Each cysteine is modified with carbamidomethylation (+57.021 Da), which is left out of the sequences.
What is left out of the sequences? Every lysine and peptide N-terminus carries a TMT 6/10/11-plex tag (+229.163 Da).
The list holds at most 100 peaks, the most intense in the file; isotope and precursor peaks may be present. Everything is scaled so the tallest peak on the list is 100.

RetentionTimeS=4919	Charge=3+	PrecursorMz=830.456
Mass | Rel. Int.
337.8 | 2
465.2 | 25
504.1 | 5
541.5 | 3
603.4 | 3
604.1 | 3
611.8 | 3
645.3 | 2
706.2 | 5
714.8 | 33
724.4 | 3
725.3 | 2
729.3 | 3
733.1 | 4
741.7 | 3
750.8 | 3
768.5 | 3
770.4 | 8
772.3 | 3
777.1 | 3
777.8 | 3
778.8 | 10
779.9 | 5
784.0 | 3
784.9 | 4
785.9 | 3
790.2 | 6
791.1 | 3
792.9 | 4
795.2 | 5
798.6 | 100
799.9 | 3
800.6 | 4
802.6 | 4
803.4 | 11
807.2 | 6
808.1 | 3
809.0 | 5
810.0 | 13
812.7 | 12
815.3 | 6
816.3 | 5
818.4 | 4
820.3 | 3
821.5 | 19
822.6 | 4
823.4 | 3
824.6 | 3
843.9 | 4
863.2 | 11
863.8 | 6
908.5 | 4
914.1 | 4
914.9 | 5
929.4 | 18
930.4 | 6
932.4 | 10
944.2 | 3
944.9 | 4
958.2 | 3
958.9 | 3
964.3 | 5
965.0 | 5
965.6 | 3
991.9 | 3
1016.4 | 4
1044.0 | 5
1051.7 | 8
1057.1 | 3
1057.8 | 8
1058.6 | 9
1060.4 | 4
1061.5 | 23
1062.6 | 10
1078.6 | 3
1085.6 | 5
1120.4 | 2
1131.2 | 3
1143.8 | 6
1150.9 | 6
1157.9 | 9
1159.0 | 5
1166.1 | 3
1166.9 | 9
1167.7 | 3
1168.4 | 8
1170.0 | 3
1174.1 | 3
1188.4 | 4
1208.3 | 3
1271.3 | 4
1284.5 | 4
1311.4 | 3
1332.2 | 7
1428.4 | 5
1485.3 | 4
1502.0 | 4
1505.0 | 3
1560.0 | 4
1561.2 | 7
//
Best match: SASQAEEEPCLEPVKK
How sure: 99%
Elemental formula: C99[13C]12H184N23[15N]3O35S
Calculated monoisotopic mass: 2488.3452 Da
Bond coverage: 9 of 15
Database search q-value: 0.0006
Protein match: Voltage-dependent L-type calcium channel subunit beta-2 (Cacnb2, Q8CC27)
Location: 508-523
Species: Mus musculus
Annotation: 465.2 [y4^2] | 603.4 [b4] | 714.8 [y8^2] | 803.4 [b6] | 843.9 [y10^2] | 908.5 [y11^2] | 929.4 [y4] | 930.4 [y4 isotope] | 932.4 [b7] | 1051.7 [y14^2] | 1057.8 [b15^2] | 1058.6 [y5] | 1061.5 [b8] | 1062.6 [b8 isotope]

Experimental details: The study covers Homo sapiens and Mus musculus. Sample details: material: hippocampus; tmt channels: Ubqln2 knockout and wild type littermates mixed; method: TMT10-plex SPS-MS3, Orbitrap Fusion; fraction: 11. Proteins were proteolysed with trypsin. Fragment ions were generated by CID. Fragment m/z values are accurate only to about 0.5.